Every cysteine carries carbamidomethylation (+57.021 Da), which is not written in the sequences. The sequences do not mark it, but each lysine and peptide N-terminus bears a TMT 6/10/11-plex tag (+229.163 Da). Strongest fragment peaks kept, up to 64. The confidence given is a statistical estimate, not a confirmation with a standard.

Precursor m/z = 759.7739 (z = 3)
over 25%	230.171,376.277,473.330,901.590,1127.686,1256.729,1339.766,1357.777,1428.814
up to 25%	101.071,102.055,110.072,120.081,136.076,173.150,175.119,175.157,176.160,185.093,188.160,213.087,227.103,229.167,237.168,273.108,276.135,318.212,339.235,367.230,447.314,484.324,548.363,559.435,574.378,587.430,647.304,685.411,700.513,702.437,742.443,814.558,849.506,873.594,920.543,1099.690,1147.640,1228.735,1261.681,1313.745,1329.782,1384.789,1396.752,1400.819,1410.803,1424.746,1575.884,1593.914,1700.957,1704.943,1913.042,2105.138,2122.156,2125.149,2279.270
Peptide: KLNSPEETAFQTPK
How sure: 99%
Modifications: only the fixed ones
Elemental formula: C94[13C]12H172N21[15N]3O30
Monoisotopic mass: 2276.2985 Da
Precursor error: +0.6 ppm
Backbone bonds with an ion: 12 of 13
Source protein: Nucleoporin NDC1 (NDC1, Q9BTX1)
Residues the ladder does not order: P5-E6
Annotation: {"101.071": "imm Q", "102.055": "imm E", "120.081": "imm F", "185.093": "internal SP", "227.103": "internal PE", "230.171": "cleaved tag", "237.168": "y2(2+)", "276.135": "internal FQ", "376.277": "y1", "473.330": "y2", "559.435": "a1", "574.378": "y3", "587.430": "b1", "685.411": "y4-NH3", "700.513": "b2", "702.437": "y4", "814.558": "b3", "849.506": "y5", "873.594": "a4", "901.590": "b4", "920.543": "y6", "1099.690": "a6", "1127.686": "b6", "1228.735": "a7", "1256.729": "b7", "1329.782": "a8", "1339.766": "b8-H2O", "1357.777": "b8", "1400.819": "a9", "1410.803": "b9-H2O", "1428.814": "b9", "1575.884": "b10"}

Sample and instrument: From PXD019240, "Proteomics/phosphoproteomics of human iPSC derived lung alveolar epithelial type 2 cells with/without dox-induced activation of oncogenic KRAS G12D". Organism: Homo sapiens. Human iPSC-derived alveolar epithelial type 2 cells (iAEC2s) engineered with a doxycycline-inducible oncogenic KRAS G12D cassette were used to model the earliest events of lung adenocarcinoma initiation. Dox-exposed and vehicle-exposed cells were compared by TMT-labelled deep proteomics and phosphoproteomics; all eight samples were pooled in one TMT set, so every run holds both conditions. Recorded for this sample: strain: iPSC line with NKX2-1 GFP and SFTPC tdTomato reporters; material: iPSC-derived alveolar epithelial type 2 cells; genotype: doxycycline-inducible KRAS G12D in AAVS1; extract: whole proteome; tmt mix: doxycycline vs vehicle. Digested with trypsin. Instrument: Q Exactive HF-X. Charge deconvolution was applied to those fragments whose charge was readable.